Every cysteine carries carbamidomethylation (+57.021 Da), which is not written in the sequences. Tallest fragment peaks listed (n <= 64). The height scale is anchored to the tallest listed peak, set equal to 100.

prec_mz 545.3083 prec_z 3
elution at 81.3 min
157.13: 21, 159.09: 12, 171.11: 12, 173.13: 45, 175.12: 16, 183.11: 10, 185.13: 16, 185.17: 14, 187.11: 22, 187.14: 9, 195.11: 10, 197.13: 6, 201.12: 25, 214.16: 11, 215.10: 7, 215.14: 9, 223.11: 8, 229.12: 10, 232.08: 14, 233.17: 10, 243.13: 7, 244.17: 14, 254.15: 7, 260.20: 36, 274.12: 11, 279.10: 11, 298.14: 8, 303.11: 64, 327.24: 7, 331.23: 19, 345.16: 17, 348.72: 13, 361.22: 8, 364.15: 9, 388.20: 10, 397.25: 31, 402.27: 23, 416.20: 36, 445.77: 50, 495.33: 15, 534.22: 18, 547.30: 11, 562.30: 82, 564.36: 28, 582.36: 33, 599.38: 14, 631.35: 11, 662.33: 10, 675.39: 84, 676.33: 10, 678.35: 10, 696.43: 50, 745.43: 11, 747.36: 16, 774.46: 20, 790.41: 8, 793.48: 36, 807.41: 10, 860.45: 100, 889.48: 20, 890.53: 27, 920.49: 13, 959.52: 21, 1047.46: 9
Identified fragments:
m/z 260.20: y2
m/z 331.23: y3
m/z 402.27: y4
m/z 562.30: y5
m/z 675.39: y6
m/z 774.46: y7
m/z 889.48: y8
m/z 243.13: b2
m/z 745.43: b6
m/z 860.45: b7
m/z 959.52: b8
m/z 215.14: a2
m/z 303.11: CAA internal
m/z 345.16: ICA internal
m/z 416.20: ICAA internal
Proposed peptide: LEKIFNDVICAALK [0.99]
Calculated monoisotopic mass: 1632.8909 Da | Bonds covered: 8 of 13 | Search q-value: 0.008 | Cleavage: one end was not made by the enzyme | Order not shown by the fragments: L1-E2, K3-N6, L13-K14

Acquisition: Digestion of the proteins employed trypsin. Measured on Q Exactive.